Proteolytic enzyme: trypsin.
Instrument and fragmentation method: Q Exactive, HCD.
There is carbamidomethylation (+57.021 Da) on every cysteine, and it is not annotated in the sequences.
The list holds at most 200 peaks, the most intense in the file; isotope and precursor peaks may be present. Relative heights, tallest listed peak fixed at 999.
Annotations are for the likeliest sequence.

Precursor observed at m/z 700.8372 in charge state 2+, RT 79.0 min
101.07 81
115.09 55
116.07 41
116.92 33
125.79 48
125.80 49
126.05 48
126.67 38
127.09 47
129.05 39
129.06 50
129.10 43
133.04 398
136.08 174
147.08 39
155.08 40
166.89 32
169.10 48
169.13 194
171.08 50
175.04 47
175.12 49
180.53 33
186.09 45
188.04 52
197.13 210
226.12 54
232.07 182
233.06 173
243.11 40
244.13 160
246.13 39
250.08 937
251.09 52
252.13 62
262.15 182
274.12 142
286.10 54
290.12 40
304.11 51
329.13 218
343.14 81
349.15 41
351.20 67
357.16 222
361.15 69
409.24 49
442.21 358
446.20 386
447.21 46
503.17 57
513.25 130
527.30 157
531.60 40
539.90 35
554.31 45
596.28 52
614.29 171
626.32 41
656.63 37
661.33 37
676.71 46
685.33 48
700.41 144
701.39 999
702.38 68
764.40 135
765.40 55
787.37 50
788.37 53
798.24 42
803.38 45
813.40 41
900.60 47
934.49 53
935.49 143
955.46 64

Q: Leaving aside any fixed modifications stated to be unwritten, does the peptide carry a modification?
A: No reportable modification.

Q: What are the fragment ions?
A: y2+ +CA = 250.08, y3+ +V = 349.15, y4+ +P = 446.20, y6+ +PA = 614.29, y7+ +A = 685.33, y8+ +Q = 813.40, b3+ +LSC = 361.15, b8+ = 787.37, b10+ +PA = 955.46, y2-H2O+ = 232.07, b3-H2O+ = 343.14, b5-H2O+ = 513.25, internal GGQ = 243.11, internal PVC = 357.16, imm(Q) = 101.07, imm(C(cam)) = 133.04, y2+ isotope = 251.09, y4+ isotope = 447.21

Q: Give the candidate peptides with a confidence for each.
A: LSCIGGQAPAPVCA (confidence 99%)

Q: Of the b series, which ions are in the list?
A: b3, b8 and b10.

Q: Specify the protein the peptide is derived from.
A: Mucin-5AC (MUC5AC, P98088, Homo sapiens), residues 790 to 803.